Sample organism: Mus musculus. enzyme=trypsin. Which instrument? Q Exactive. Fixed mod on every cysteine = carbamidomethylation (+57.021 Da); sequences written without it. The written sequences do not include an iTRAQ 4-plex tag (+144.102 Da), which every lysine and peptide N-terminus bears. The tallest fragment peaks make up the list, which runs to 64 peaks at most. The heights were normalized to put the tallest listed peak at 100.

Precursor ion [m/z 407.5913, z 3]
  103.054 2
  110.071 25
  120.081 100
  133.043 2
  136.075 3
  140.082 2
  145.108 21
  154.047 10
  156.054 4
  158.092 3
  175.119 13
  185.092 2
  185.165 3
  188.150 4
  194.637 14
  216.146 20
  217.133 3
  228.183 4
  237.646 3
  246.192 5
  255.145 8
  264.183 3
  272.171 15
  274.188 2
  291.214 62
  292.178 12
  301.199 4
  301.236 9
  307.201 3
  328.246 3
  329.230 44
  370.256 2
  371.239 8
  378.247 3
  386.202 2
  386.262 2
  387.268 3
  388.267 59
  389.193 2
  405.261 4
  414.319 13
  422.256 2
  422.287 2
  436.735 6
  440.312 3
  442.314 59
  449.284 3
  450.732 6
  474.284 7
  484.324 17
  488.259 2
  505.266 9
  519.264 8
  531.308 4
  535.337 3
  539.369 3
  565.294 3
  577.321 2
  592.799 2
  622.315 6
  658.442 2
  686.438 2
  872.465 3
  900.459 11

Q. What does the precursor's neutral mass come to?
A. From (m/z − 1.00728) × 3 we get 1219.752 Da.

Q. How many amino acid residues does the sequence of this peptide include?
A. It contains 8 residues.

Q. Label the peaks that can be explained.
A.
immonium F 120.081
cleaved tag 145.108
a1 188.150
y2^2 194.637
b1 216.146
y1-17 274.188
y1 291.214
a2 301.236
b2 329.230
y2-18 370.256
y2-17 371.239
y2 388.267
a3 414.319
b3 442.314
y3 535.337
b4 539.369
a5 658.442
b5 686.438

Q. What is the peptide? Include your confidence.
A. AILPFFPK (confident)

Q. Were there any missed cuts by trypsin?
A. Missed cleavages: none.